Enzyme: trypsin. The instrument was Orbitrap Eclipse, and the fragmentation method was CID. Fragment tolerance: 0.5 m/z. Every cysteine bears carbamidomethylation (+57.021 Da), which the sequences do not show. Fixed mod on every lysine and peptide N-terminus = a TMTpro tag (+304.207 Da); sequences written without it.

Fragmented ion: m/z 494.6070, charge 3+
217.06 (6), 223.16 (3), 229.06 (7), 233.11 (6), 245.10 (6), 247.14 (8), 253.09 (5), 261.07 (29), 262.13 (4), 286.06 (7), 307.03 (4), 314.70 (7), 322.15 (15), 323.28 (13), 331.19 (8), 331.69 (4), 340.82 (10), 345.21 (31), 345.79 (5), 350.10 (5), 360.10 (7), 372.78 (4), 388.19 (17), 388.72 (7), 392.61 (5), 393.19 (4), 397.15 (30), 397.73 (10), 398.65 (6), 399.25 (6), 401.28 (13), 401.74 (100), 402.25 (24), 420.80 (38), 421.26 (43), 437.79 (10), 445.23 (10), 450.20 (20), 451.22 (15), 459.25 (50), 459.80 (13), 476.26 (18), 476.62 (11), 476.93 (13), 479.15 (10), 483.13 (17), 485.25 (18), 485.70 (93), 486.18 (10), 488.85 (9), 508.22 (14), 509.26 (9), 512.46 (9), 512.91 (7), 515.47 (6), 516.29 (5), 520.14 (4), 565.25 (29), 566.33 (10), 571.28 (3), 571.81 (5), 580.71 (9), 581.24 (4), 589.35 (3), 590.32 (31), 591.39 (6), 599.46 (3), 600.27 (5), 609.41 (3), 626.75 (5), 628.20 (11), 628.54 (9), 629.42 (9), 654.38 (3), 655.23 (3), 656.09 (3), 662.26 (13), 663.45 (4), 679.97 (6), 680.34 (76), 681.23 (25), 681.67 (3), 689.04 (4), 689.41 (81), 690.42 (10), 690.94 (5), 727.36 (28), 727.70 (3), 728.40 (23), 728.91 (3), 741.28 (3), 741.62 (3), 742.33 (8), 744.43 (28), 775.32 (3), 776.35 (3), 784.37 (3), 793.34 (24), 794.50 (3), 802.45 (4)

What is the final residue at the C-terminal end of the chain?
That is arginine (R).

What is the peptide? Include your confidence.
LGDVLDGWFR (99%)

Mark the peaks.
401.74,b5²⁺
689.41,b4
680.34,y5
459.25,b6²⁺
590.32,b3
345.21,b4²⁺
397.15,y6²⁺
565.25,y4
681.23,y5 iso1
793.34,y6
322.15,y2
508.22,y3
566.33,y4 iso1
690.42,b4 iso1
340.82,y5²⁺
580.71,b8²⁺
488.85,precursor-H2O³⁺
591.39,b3 iso1
802.45,b5
794.50,y6 iso1

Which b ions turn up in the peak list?
b3, b4, b5, b6 and b8.

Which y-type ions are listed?
y2, y3, y4, y5 and y6.

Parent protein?
Lon-like protease with PDZ domain (KY5_3077c, A0A291Q9D9), residues 86 to 95.

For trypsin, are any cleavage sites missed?
It has none.